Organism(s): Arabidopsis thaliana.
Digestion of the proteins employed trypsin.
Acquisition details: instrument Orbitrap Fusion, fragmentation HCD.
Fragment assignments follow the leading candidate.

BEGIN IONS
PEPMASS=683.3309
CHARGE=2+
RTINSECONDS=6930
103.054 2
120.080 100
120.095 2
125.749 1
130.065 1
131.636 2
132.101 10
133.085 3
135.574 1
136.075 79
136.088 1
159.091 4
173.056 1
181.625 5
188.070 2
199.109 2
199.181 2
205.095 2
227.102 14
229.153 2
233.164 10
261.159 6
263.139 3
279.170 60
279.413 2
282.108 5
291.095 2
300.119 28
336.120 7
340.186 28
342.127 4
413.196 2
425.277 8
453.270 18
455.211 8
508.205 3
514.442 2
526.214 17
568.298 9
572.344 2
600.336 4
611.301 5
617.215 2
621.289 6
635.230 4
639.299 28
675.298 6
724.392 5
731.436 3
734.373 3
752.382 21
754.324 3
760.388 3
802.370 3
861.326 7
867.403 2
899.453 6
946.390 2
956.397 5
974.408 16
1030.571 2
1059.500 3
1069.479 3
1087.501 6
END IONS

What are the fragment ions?
132.101: y1, 279.170: y2, 731.436: y6, 173.056: b2, 336.120: b3, 635.230: b6, 861.326: b8, 974.408: b9, 1087.501: b10, 261.159: y2-H2O, 617.215: b6-H2O, 956.397: b9-H2O, 1069.479: b10-H2O, 1059.500: a10, 199.109: internal PE-CO, 227.102: internal PE, 282.108: internal PSD-H2O, 300.119: internal PSD, 340.186: internal PEL, 342.127: internal DPE, 453.270: internal PELI, 455.211: internal DPEL, 526.214: internal PSDPE, 600.336: internal PELIF, 639.299: internal PSDPEL, 120.080: imm. F, 136.075: imm. Y

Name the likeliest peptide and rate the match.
{"DGYPSDPELIFL": "99%"}

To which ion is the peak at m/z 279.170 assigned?
That's y2 at m/z 279.170, in other words the last 2 residues (FL), charge 1+.

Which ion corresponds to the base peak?
The peak at m/z 120.080 comes from imm. F, that is, the immonium ion of phenylalanine.

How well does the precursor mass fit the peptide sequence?
Compared with the calculated m/z (683.3323), the error amounts to -2.0 ppm.